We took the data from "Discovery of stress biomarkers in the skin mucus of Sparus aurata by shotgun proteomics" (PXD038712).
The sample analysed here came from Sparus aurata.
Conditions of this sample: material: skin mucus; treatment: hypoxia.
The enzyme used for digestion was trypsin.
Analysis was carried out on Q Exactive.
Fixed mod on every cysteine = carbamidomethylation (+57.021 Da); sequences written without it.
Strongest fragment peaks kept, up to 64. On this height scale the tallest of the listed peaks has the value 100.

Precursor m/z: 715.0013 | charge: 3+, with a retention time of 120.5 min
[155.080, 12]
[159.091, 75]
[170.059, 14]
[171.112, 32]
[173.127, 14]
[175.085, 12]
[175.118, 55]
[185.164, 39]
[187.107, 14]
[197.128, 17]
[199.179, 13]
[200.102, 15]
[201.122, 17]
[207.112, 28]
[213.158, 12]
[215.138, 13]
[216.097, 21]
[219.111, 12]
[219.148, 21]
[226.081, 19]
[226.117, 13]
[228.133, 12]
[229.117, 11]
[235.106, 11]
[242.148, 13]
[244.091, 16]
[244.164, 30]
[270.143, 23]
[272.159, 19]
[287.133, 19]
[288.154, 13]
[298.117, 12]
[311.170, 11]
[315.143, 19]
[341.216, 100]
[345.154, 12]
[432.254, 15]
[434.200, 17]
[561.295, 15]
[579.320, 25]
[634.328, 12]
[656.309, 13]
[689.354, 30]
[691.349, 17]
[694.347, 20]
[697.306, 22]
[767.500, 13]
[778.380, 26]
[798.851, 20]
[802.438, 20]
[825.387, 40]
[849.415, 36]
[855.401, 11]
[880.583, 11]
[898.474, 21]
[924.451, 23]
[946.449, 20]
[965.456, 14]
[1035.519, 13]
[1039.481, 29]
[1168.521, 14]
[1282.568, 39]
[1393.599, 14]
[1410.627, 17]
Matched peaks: 175.118 y1 | 579.320 y4 | 694.347 y5 | 825.387 y6 | 924.451 y7 | 1039.481 y8 | 1168.521 y9 | 1282.568 y10 | 1410.627 y11 | 798.851 y12^2 | 855.401 y13^2 | 235.106 b2 | 434.200 b4 | 1393.599 y11-NH3 | 697.306 y11-NH3^2 | 345.154 b3-H2O | 207.112 a2 | 287.133 int. SQA | 159.091 imm. W
Sequence: FSQALWQNEDVMDEFKR
Confidence: 0.99
PTMs: none
Monoisotopic mass: 2141.9840 Da
Precursor mass error: -0.9 ppm
Explained intensity: 36%
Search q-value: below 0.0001